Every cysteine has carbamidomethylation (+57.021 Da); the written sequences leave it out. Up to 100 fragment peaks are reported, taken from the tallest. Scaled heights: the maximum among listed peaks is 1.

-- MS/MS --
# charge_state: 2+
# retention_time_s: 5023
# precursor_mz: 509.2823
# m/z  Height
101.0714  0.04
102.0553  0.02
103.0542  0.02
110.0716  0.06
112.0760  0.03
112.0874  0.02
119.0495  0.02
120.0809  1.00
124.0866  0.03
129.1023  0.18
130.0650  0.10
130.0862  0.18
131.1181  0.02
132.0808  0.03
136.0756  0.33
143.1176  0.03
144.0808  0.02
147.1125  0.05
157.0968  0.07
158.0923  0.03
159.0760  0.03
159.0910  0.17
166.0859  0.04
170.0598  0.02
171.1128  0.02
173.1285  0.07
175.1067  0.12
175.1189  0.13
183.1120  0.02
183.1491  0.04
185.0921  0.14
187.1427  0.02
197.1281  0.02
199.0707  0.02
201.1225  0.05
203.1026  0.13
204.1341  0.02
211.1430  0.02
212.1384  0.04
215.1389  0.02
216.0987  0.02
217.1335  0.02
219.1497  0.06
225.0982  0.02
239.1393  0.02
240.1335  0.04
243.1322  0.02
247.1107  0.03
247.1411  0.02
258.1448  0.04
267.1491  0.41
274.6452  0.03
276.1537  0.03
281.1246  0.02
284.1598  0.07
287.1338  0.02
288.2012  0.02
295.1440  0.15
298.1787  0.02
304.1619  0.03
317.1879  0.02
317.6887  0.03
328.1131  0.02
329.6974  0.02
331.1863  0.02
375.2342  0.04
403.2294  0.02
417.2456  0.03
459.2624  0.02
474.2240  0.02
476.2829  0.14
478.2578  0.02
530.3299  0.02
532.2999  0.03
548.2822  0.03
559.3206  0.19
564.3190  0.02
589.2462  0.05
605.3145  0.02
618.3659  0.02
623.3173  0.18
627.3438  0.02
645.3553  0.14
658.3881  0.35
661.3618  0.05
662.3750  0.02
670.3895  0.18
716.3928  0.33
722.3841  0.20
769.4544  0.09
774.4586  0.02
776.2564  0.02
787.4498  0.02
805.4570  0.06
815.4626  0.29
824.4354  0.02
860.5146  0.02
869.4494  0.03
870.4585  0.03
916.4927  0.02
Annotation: 102.0553 immonium E, 112.0874 immonium R-NH3, 158.0923 y(1)-NH3, 175.1067 a(2), 175.1189 y(1), 185.0921 b(2)-H2O, 203.1026 b(2), 284.1598 b(3)-H2O, 287.1338 y(2)-NH3, 304.1619 y(2), 417.2456 y(3), 530.3299 y(4), 627.3438 y(5)-H2O, 645.3553 y(5), 716.3928 y(6), 815.4626 y(7)
Leading candidate: TTVAS[+27.9949]LLER (very likely, 90%)
Bond coverage: 7 of 8
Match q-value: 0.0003
From protein: Mitochondrial potassium channel ATP-binding subunit (Abcb8, Q9CXJ4)
Organism: Mus musculus
Neutral mass: 1016.550 Da
Order taken from the database: none

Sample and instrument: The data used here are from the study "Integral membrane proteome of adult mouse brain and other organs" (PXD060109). The sample material stems from Mus musculus. Conditions of this sample: genotype: wild type; material: heart; extract: integral membrane fraction (carbonate-extracted); time: adult. Enzymatic digestion was performed using trypsin.